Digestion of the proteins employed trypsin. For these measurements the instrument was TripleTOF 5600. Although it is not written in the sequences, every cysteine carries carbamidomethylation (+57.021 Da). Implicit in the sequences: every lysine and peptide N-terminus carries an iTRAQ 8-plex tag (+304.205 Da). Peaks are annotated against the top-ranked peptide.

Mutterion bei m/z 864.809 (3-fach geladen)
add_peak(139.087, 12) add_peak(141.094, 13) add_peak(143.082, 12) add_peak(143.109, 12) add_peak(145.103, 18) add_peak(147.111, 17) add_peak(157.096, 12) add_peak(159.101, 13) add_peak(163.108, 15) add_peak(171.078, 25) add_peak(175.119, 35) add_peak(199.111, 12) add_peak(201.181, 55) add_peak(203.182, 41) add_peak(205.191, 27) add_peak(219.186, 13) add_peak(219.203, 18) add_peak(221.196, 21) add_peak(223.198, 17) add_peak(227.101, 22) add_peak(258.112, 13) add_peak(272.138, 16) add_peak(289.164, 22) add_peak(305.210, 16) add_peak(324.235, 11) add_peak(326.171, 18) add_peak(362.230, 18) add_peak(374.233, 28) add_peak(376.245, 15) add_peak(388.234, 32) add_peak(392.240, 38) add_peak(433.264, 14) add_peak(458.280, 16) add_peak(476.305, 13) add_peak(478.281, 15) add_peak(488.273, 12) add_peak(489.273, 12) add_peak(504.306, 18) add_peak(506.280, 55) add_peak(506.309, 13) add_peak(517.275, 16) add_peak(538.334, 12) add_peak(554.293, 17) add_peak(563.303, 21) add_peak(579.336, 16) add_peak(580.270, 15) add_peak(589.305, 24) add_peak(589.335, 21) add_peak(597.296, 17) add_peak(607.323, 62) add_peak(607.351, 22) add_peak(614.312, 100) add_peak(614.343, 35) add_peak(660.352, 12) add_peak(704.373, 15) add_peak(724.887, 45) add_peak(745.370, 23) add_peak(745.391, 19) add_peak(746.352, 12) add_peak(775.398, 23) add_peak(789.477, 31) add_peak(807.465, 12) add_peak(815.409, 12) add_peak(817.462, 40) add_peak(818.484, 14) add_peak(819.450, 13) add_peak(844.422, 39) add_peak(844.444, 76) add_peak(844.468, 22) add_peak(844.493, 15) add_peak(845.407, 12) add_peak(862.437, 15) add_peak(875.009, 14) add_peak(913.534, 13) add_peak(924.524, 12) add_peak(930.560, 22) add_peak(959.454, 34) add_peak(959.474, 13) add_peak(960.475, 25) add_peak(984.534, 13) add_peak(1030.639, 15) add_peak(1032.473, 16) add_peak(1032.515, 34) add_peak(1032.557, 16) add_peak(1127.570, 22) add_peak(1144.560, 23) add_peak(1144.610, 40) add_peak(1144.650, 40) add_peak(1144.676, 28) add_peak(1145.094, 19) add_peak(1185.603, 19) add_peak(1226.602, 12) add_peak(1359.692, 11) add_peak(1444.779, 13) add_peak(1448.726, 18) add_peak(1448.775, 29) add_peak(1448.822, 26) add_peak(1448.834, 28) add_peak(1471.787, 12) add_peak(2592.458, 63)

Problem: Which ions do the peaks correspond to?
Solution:
y1: 175.119
y2-NH3: 272.138
y2: 289.164
whole tag: 305.210
int(PEV): 326.171
y3: 388.234
b1: 392.240
b2-H2O: 488.273
b2: 506.280
y4: 517.275
a3: 579.336
b3-H2O: 589.335
y5-NH3: 597.296
y10++: 724.887
y6: 745.370
a5: 789.477
b5: 817.462
y7: 844.444
b11++: 875.009
b6-NH3: 913.534
b12++: 924.524
b6: 930.560
y8: 959.454
y15-H2O++: 984.534
b8: 1144.650
y10: 1448.775

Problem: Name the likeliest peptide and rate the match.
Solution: SNTPILVDGKDVMPEVNR
Est. probability: 99%

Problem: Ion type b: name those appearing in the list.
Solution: b1, b2, b5, b6, b8, b11 and b12.

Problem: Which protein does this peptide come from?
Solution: Glucose-6-phosphate isomerase (GPI, A0ABI7XMM7), residues 187 to 204.

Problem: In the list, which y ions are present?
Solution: y1, y2, y3, y4, y6, y7, y8 and y10.

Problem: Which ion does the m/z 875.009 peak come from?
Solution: m/z 875.009 is due to b11++, that is, the first 11 residues (SNTPILVDGKD), charge 2+.